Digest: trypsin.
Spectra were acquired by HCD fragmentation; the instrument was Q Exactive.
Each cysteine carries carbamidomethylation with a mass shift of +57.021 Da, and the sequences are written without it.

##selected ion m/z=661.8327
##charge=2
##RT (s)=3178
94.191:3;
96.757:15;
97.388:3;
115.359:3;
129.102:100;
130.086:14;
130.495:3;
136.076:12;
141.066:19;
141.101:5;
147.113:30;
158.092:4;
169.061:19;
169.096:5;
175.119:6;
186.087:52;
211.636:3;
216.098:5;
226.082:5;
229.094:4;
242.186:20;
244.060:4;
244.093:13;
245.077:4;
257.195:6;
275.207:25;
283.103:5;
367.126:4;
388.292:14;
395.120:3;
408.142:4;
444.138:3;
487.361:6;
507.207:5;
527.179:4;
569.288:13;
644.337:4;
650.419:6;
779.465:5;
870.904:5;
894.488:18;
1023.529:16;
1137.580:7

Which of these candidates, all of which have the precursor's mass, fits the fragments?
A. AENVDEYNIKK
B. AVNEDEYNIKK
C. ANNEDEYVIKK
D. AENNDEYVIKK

It's C: ANNEDEYVIKK.

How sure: high, 99%
Annotation: y1-H2O 129.102; y1-NH3 130.086; imm Y 136.076; y1 147.113; a2 158.092; b2-NH3 169.061; b2 186.087; NE-CO internal 216.098; NE-H2O internal 226.082; NN internal 229.094; IK internal 242.186; NE internal 244.093; ED internal 245.077; y2-H2O 257.195; y2 275.207; b3-NH3 283.103; y3 388.292; DEY internal 408.142; y4 487.361; DEYV internal 507.207; b5-NH3 527.179; y9^2 569.288; y5 650.419; y6 779.465; y7 894.488; y8 1023.529; y9 1137.580